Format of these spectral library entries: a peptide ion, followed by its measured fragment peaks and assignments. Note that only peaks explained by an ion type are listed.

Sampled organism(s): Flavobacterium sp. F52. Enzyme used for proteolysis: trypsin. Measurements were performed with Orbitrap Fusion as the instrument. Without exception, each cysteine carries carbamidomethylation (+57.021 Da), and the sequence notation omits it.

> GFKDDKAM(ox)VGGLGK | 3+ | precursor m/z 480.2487
412.222	296	y(12)^3
431.265	384	y(5)
474.250	135	parent-H2O^3
487.252	466	y(10)-H2O^2
496.265	285	y(10)^2
521.782	178	y(11)-CH4SO^2
530.324	374	y(6)
545.272	154	y(11)-NH3^2
553.775	999	y(11)^2
561.764	165	b(11)^2
613.362	283	y(7)-CH4SO
617.825	488	y(12)^2
677.360	255	y(7)
691.348	351	b(6)
748.406	237	y(8)
Conf.: 99%

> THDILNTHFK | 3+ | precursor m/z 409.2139
294.182	171	y(2)
336.132	140	b(3)-H2O
353.157	216	int NTH
354.139	791	b(3)
366.176	252	int HDI
371.692	72	y(6)-NH3^2
386.178	163	int THF
398.203	94	b(7)^2
431.238	243	y(3)
439.229	281	a(4)
449.209	143	b(4)-H2O
466.241	98	int LNTH
467.223	999	b(4)
500.220	68	int NTHF
532.283	289	y(4)
562.795	117	y(9)^2
580.307	167	b(5)
629.302	231	y(5)-NH3
646.329	759	y(5)
676.340	136	b(6)-H2O
694.348	120	b(6)
742.384	97	y(6)-NH3
759.409	395	y(6)
Conf.: 98%

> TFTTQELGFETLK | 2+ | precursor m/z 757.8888
221.130	261	a(2)
249.124	159	b(2)
332.161	117	b(3)-H2O
350.170	225	b(3)
361.247	106	y(3)
433.206	214	b(4)-H2O
451.214	71	b(4)
490.282	152	y(4)
523.778	71	y(9)-H2O^2
524.277	91	y(9)-H2O^2 13C
532.782	55	y(9)^2
561.262	109	b(5)-H2O
579.276	143	b(5)
583.305	76	y(10)^2
583.808	81	y(10)^2 13C
624.824	207	y(11)-H2O^2
633.830	240	y(11)^2
637.352	116	y(5)
690.305	184	b(6)-H2O
694.374	999	y(6)
707.359	62	y(12)^2
708.319	130	b(6)
748.879	770	parent-H2O^2
803.400	72	b(7)-H2O
807.457	592	y(7)
821.402	47	b(7)
878.422	60	b(8)
918.489	65	y(8)-H2O
936.501	703	y(8)
1046.536	44	y(9)-H2O
1047.536	89	y(9)-NH3
1064.557	267	y(9)
1165.609	278	y(10)
1266.657	319	y(11)
Conf.: 99%

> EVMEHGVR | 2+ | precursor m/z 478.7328
331.206	329	y(3)
364.678	225	y(6)^2
398.146	133	int MEH
468.264	710	y(4)
469.725	306	parent-H2O^2
470.225	731	parent-NH3^2
580.277	219	y(5)-NH3
597.307	999	y(5)
728.351	779	y(6)
827.416	133	y(7)
Conf.: 99%

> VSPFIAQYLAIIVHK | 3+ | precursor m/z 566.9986
284.169	140	y(2)
383.240	185	y(3)
478.311	136	y(4)-H2O
609.404	895	y(5)
680.440	999	y(6)
708.419	201	y(12)^2
Conf.: 99%